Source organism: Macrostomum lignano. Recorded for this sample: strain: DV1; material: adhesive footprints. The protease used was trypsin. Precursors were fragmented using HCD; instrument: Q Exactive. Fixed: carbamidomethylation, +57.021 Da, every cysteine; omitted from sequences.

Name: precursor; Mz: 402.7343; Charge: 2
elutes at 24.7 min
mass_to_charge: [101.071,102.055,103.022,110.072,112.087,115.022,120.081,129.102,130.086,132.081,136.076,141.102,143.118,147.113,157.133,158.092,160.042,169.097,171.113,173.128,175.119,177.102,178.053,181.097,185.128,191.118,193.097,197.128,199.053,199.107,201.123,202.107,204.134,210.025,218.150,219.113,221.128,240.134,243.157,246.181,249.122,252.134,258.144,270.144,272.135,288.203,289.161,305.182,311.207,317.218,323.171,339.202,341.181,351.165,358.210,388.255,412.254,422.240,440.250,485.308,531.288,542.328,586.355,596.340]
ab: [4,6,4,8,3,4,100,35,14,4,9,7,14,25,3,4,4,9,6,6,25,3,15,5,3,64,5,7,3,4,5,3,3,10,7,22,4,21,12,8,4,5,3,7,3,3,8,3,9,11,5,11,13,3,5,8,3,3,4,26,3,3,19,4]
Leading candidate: AFTPAAVK
Assignment confidence: very strong
Calculated mass: 803.4541 Da
Precursor mass error: -0.1 ppm
Cleavages seen: 6 of 7
Measured neutral mass: 803.454 Da
Labelled peaks: y1 at 147.11; y2 at 246.18; y3 at 317.22; y4 at 388.26; y5 at 485.31; y5++ at 243.16; y6 at 586.36; b2 at 219.11; y1-H2O at 129.10; y1-NH3 at 130.09; y7-H2O++ at 358.21; a2 at 191.12; PA-CO internal at 141.10; AV-CO internal at 143.12; PA internal at 169.10; AV internal at 171.11; TP-H2O internal at 181.10; TP internal at 199.11; FT-CO internal at 221.13; PAA internal at 240.13; FT internal at 249.12; TPA-H2O internal at 252.13; TPA internal at 270.14; PAAV internal at 339.20; TPAA internal at 341.18; Imm-F at 120.08